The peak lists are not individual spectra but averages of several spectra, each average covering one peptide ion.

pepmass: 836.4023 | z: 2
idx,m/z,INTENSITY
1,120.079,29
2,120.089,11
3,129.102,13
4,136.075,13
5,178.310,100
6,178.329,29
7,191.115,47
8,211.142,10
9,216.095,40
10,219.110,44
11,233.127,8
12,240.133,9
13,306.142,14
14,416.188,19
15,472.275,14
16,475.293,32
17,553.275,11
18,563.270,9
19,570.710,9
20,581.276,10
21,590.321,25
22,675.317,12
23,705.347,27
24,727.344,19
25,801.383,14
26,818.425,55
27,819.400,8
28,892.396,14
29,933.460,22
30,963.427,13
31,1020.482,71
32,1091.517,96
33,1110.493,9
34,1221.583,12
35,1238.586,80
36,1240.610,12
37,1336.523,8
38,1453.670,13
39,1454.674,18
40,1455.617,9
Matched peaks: y10 = 1091.517 | y11 = 1238.586 | y9 = 1020.482 | y7 = 818.425 | a2 = 191.115 | b2 = 219.110 | int. SQ = 216.095 | y4 = 475.293 | immonium F = 120.079 | y6 = 705.347 | y5 = 590.321 | y8 = 933.460 | b4-H2O = 416.188 | y13(2+) = 727.344 | y13 13C = 1454.674 | b3 = 306.142 | y13 = 1453.670 | y1-H2O = 129.102 | y11-NH3 = 1221.583 | y12-NH3(2+) = 675.317 | a5 = 553.275 | b5 = 581.276
First choice: AFSQFASDLDDATRK
Estimated confidence: confident
Modified residues: none
Molecular formula: C72H110N20O26
Calculated monoisotopic mass: 1670.7900 Da
Taxon: Escherichia coli
Order taken from the database: A1-F2, A12-K15

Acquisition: Species: Escherichia coli. Tandem mass spectra were obtained by HCD.